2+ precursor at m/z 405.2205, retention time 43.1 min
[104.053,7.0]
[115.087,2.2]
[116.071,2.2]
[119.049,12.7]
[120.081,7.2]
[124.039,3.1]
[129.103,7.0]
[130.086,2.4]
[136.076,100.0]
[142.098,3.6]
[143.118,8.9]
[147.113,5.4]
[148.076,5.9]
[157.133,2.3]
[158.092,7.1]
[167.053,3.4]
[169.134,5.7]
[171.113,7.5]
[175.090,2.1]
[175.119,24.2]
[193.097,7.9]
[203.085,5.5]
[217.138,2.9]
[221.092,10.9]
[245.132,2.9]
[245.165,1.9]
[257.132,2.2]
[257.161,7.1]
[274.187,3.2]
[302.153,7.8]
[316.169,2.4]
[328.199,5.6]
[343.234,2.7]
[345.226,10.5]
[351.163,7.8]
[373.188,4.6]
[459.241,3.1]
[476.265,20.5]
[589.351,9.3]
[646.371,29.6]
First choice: YGLMAVR (confidence 99%)
Mods: none | Theoretical neutral mass: 808.4265 Da | Share of listed intensity explained: 79% | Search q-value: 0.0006 | Protein's organism: Drosophila melanogaster | Residues whose order the peaks leave open: none
Fragment ions:
| m/z | ion |
|---|---|
| 104.05 | imm. M |
| 136.08 | imm. Y |
| 143.12 | internal GL-CO |
| 158.09 | y1-NH3 |
| 171.11 | internal GL |
| 175.09 | internal MA-CO |
| 175.12 | y1 |
| 193.10 | a2 |
| 203.09 | internal MA |
| 217.14 | internal LM-CO |
| 221.09 | b2 |
| 245.13 | internal LM |
| 257.16 | y2-NH3 |
| 274.19 | y2 |
| 302.15 | internal GLM |
| 316.17 | b3-H2O |
| 328.20 | y3-NH3 |
| 345.23 | y3 |
| 373.19 | internal GLMA |
| 459.24 | y4-NH3 |
| 476.27 | y4 |
| 589.35 | y5 |
| 646.37 | y6 |

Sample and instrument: The biological source of the sample is Drosophila melanogaster. Recorded for this sample: extract: affinity pull-down. Digestion enzyme: trypsin. Acquired on Q Exactive with HCD.